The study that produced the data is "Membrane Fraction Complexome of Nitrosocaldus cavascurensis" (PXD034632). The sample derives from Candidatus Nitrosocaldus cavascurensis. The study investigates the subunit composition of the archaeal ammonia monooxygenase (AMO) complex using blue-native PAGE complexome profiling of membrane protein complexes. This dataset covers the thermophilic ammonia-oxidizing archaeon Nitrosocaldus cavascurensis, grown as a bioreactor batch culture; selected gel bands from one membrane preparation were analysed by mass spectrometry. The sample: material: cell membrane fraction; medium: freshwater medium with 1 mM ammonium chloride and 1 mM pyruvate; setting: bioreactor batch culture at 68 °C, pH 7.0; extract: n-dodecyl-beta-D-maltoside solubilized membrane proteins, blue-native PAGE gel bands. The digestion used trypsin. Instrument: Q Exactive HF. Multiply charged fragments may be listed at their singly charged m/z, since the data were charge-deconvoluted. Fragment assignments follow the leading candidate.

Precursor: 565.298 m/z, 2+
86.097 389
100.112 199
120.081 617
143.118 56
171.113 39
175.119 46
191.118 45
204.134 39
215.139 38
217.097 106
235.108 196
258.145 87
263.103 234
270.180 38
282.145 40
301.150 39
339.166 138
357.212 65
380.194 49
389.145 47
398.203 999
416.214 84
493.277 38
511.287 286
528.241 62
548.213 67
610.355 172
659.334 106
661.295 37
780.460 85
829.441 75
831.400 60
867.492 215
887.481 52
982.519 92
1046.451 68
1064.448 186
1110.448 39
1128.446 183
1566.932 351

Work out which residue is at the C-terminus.
Residue: lysine (K).

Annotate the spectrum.
86.10 is imm(L/I) | 120.08 is imm(F) | 143.12 is int(GL-CO) | 171.11 is int(GL) | 204.13 is y2 | 235.11 is a2 | 258.15 is int(SGL) | 263.10 is b2 | 270.18 is int(GLV) | 301.15 is y3 | 357.21 is int(SGLV) | 380.19 is y4-H2O | 389.15 is b4-H2O | 398.20 is y4 | 511.29 is y5 | 610.36 is y6 | 780.46 is y8 | 829.44 is b8 | 867.49 is y9 | 982.52 is y10

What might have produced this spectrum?
FDSGLVLPN[-17.0265]GK
Confidence in the match: 90%

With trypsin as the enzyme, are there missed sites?
No, none.

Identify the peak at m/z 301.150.
That's y3 at m/z 301.150, in other words the last 3 residues (NGK), charge 1+.

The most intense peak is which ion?
Peak at m/z 398.203, assigned y4: the last 4 residues (PNGK), charge 1+.

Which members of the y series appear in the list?
y2, y3, y4, y5, y6, y8, y9 and y10.